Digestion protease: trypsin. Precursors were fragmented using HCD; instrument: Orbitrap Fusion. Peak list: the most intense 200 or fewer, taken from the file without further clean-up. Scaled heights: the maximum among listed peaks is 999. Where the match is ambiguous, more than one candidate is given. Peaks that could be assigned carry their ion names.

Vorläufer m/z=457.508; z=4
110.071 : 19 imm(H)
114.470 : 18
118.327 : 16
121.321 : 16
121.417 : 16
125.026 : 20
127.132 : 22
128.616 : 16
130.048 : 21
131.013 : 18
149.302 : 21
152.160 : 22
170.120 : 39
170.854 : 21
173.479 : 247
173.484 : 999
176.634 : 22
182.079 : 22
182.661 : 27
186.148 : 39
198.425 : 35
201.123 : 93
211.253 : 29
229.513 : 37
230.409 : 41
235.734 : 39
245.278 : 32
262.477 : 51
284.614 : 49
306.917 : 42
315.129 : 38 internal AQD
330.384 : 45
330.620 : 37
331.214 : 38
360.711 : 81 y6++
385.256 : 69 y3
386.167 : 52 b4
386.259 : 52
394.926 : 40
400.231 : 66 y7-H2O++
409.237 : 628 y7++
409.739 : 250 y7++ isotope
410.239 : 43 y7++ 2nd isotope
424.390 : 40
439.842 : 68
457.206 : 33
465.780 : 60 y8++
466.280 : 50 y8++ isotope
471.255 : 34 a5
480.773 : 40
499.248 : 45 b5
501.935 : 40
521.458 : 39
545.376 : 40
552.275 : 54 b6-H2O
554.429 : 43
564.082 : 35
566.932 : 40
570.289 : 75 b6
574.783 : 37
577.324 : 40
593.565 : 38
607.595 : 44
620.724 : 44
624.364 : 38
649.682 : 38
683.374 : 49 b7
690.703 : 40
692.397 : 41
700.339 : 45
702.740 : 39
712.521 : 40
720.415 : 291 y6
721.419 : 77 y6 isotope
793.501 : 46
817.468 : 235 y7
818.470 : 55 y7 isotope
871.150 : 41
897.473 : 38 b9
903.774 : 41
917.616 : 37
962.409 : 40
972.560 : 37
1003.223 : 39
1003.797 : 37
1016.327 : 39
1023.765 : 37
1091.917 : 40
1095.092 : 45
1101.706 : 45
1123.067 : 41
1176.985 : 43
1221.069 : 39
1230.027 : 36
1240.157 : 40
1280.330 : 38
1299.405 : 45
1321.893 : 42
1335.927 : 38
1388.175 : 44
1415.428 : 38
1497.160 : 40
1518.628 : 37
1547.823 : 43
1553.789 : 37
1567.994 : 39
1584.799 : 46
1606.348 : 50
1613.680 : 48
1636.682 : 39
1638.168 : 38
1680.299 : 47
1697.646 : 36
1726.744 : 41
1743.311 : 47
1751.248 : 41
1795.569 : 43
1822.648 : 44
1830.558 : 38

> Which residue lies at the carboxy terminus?
It is arginine (R).

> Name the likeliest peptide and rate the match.
AAQDIALVDLPPTHPIR
Match confidence: 99%
Other candidates: none

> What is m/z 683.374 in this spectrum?
Peak at m/z 683.374, assigned b7: the first 7 residues (AAQDIAL), charge 1+.

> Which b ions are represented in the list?
b4, b5, b6, b7 and b9.

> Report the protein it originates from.
14-3-3-like protein (P52908), residues 157 to 173.